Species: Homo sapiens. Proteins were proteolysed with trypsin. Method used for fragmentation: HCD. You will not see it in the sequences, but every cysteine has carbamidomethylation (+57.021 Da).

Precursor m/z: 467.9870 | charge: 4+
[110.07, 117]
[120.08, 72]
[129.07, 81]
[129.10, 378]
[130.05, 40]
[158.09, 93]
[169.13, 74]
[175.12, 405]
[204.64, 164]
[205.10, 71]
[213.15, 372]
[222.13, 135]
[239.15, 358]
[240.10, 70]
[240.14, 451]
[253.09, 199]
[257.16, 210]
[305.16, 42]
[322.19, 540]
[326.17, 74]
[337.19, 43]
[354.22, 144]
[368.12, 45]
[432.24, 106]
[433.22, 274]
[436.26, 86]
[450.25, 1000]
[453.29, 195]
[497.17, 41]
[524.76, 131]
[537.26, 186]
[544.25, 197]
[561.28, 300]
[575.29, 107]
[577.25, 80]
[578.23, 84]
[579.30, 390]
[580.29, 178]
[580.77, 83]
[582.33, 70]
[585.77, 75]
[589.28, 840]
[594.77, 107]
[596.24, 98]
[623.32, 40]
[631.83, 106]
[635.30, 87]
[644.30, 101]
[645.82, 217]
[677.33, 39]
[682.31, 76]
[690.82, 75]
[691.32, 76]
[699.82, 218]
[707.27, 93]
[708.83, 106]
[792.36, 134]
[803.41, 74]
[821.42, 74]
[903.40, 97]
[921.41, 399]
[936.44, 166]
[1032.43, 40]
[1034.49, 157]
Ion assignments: 110.07: H immonium, 120.08: F immonium, 158.09: y1-NH3, 175.12: y1, 239.15: b2-H2O, 240.14: b2-NH3, 253.09: internal DH, 257.16: b2, 305.16: y2-NH3, 322.19: y2, 326.17: internal PVE, 337.19: b3-NH3, 354.22: b3, 368.12: internal DHD, 432.24: y3-H2O, 433.22: y3-NH3, 436.26: b4-NH3, 450.25: y3, 453.29: b4, 497.17: internal DHDQ(deam), 524.76: b9^2, 537.26: y8^2, 561.28: y4-H2O, 579.30: y4, 580.77: b10-NH3^2, 582.33: b5, 585.77: y9-H2O^2, 589.28: b10^2, 594.77: y9^2, 635.30: y10-H2O^2, 644.30: y10^2, 645.82: b11^2, 677.33: internal PVEVDH, 699.82: y11-H2O^2, 708.83: y11^2, 803.41: y6-H2O, 821.42: y6, 936.44: y7
Match: KQPVEVDHDQ(deam)LEQFR
Est. probability: 99%
Runners-up: n/a
Elemental formula: C81H125N23O28 | Monoisotopic mass: 1867.9064 Da | Bonds covered: 13 of 14 | Protein: Carbonic anhydrase 5B, mitochondrial (CA5B, Q9Y2D0) | Precursor neutral mass: 1867.919 Da